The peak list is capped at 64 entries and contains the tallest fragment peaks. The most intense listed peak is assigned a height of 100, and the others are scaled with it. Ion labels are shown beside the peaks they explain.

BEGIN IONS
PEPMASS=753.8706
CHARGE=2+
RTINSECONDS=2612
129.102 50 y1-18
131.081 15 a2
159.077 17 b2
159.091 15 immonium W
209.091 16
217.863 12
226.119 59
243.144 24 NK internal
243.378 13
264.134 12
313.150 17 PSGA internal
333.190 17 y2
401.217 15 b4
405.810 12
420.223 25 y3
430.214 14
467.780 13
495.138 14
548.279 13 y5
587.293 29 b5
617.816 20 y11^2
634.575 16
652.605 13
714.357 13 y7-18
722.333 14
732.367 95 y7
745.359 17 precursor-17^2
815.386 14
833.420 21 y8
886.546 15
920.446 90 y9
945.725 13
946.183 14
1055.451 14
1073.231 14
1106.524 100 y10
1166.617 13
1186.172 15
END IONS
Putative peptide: SANKWSTPSGASWK
Confidence: 0.99
PTMs: none
Formula: C67H99N19O21
Monoisotopic mass: 1505.7263 Da
Error: +0.2 ppm
Share of listed intensity explained: 65%
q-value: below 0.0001
Protein: Peroxisomal bifunctional enzyme (Ehhadh, Q9DBM2)
Residues: 275-288
Protein's organism: Mus musculus
Precursor neutral mass: 1505.727 Da
Stretches of unproven order: S1-A2, P8-S9, G10-A11, W13-K14

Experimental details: The sample was taken from Mus musculus. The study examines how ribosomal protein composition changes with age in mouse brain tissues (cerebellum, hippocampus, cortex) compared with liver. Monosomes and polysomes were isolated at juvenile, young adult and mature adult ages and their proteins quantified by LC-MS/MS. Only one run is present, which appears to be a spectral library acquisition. Experimental condition: strain: CD-1 IGS. Digestion was done with trypsin. Acquired on Orbitrap Fusion.